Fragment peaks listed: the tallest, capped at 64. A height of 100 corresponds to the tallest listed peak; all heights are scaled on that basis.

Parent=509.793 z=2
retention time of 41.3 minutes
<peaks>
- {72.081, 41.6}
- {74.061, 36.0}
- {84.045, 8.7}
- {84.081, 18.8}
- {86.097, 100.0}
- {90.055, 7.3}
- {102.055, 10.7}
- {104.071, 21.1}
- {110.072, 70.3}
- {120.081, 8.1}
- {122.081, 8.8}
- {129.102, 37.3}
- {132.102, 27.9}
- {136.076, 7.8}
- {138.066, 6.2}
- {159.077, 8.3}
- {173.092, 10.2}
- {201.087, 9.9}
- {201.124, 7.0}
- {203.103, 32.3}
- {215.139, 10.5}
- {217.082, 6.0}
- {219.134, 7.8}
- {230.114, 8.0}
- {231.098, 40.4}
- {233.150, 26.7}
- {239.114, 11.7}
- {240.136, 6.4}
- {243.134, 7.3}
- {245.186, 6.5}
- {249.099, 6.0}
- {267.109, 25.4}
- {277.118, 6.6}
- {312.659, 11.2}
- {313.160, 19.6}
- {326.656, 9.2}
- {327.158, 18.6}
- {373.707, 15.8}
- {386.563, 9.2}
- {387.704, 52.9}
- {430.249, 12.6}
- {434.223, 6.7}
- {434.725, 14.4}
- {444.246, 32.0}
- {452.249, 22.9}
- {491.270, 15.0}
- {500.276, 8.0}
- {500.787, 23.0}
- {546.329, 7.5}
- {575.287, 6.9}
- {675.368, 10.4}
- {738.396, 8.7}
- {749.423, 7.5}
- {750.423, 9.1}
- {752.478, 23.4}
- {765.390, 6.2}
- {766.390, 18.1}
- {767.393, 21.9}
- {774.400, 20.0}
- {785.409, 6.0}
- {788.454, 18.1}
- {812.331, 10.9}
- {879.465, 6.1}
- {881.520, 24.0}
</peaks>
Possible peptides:
1. HETRIHIL (95%)
Modifications: none | Molecular formula: C45H75N15O12 | Explained intensity: 43% | Species: Homo sapiens | Order taken from the database: T3-H6
Fragment matches: 86.097 L/I immonium | 110.072 H immonium | 387.704 b6++ | 74.061 T immonium | 444.246 b7++ | 132.102 y1 | 267.109 b2 | 881.520 y7 | 752.478 y6 | 500.787 p-H2O++ | 774.400 b6 | 239.114 a2 | 102.055 E immonium | 84.045 E-H2O immonium | 245.186 y2 | 249.099 b2-H2O

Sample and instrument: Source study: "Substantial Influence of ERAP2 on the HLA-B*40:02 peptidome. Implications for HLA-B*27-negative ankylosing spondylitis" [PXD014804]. Origin (species): Homo sapiens. Conditions of this sample: strain: HMy2.C1R transfected with HLA-B*40:02; material: B lymphoblastoid cells; extract: HLA class I-bound peptides (W6/32 immunoaffinity, acid elution). Proteolytic digestion was not part of the sample preparation. These are HCD spectra acquired on Q Exactive.